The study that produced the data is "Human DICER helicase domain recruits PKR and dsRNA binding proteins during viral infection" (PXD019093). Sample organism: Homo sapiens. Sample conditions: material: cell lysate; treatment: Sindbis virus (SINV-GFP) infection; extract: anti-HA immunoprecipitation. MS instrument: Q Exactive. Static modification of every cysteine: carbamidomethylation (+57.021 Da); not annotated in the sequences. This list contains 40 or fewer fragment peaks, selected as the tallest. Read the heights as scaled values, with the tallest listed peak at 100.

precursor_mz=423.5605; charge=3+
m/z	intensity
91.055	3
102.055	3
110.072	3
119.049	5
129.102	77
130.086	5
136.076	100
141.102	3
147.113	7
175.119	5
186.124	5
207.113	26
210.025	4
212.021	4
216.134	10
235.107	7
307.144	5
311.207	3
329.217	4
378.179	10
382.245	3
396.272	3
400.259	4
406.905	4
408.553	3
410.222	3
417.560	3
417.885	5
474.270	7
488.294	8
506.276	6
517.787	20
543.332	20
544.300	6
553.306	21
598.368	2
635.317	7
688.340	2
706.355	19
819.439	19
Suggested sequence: YASKLAEKACK
Certainty: 0.99
PTMs: only the fixed ones | Mass error: +0.2 ppm | Precursor neutral mass: 1267.660 Da | Order taken from the database: none
Fragment annotation:
* 147.113 = y1
* 307.144 = y2
* 378.179 = y3
* 506.276 = y4
* 635.317 = y5
* 706.355 = y6
* 819.439 = y7
* 410.222 = y7(2+)
* 474.270 = y8(2+)
* 517.787 = y9(2+)
* 553.306 = y10(2+)
* 235.107 = b2
* 129.102 = y1-H2O
* 130.086 = y1-NH3
* 688.340 = y6-H2O
* 544.300 = y10-H2O(2+)
* 207.113 = a2
* 417.560 = precursor-H2O(3+)
* 417.885 = precursor-NH3(3+)
* 216.134 = int. SK
* 311.207 = int. SKL-H2O
* 329.217 = int. SKL
* 400.259 = int. ASKL
* 102.055 = imm(E)
* 136.076 = imm(Y)